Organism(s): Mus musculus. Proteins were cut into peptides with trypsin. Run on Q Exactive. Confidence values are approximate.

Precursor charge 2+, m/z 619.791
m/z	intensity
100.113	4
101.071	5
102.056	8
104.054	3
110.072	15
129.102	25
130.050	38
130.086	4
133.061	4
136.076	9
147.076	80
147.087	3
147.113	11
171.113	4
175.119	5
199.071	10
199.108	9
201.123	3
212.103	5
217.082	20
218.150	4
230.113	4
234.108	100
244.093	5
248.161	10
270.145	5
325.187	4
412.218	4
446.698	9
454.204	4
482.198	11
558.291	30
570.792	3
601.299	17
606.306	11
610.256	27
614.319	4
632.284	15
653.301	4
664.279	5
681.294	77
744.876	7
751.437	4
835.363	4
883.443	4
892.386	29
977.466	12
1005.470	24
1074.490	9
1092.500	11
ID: DQTHQAPGGLSQ
Confidence: 0.99
Elemental formula: C50H79N17O20
Calculated mass: 1237.5687 Da
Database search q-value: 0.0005
Protein match: Voltage-dependent N-type calcium channel subunit alpha-1B (Cacna1b, O55017)
Taxon: Mus musculus
Observed mass: 1237.567 Da
Specificity: one end was not made by the enzyme
Annotated peaks: 147.08 y1, 234.11 y2, 558.29 y6, 244.09 b2, 482.20 b4, 610.26 b5, 681.29 b6, 835.36 b8, 892.39 b9, 446.70 b9²⁺, 1005.47 b10, 1092.50 b11, 130.05 y1-NH3, 217.08 y2-NH3, 1074.49 b11-H2O, 454.20 a4, 653.30 a6, 171.11 int GL, 201.12 int LS, 212.10 int PGG, 230.11 int QT, 325.19 int PGGL, 412.22 int PGGLS, 101.07 imm. Q, 110.07 imm. H